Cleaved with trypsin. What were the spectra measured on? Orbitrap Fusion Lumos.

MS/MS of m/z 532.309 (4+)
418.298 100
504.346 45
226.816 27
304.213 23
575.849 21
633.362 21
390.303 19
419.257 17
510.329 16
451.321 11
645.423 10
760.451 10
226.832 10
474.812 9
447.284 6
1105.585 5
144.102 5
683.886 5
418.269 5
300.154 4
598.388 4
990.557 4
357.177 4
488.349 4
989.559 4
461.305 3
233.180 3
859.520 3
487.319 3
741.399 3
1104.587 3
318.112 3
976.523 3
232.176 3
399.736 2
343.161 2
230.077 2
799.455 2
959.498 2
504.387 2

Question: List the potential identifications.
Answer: [TMTpro]-LLNDTDMAIIDK[TMTpro]R
ID confidence: 99%
Next best: none in contention

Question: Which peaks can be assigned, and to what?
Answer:
304.213,y2++
418.269,y4++
474.812,y5++
510.329,y6++
575.849,y7++
633.362,y8++
683.886,y9++
741.399,y10++
418.298,b1
645.423,b3
760.451,b4
976.523,b6
959.498,b6-NH3
390.303,a1
230.077,internal ND
318.112,internal DMA
343.161,internal LND

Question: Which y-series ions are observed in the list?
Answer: y2, y4, y5, y6, y7, y8, y9 and y10.